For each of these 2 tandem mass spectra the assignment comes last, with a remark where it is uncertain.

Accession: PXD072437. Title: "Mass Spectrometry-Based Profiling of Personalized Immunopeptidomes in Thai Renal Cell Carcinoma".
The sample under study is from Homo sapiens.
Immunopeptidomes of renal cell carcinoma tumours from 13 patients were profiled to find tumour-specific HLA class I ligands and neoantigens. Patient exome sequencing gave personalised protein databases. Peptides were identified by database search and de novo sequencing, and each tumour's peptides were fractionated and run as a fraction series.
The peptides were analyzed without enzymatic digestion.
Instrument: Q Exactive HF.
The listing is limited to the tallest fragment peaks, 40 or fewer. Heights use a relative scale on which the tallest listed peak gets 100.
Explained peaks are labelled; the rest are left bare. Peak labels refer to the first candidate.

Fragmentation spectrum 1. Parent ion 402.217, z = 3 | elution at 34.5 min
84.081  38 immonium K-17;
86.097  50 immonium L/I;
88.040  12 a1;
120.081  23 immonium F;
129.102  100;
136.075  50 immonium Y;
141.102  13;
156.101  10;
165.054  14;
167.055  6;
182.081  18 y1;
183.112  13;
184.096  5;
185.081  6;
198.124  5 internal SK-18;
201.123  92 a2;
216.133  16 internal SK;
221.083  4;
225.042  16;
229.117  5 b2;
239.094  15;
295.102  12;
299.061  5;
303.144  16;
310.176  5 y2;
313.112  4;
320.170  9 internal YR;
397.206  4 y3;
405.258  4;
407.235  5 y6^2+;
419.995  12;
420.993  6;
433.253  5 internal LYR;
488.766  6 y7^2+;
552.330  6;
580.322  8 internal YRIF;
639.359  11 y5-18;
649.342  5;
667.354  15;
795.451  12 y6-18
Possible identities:
#1 DLYRIFSKY | 99%
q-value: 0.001

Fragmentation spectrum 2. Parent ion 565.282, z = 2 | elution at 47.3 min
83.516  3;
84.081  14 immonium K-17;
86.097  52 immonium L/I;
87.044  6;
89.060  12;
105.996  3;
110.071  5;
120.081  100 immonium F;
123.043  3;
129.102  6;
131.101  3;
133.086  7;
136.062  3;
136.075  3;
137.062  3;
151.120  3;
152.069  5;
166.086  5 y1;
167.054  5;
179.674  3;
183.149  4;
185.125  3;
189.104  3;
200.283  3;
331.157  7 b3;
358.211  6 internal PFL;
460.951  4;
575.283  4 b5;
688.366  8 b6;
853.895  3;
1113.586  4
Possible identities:
#1 KSDPFLEFF | 70%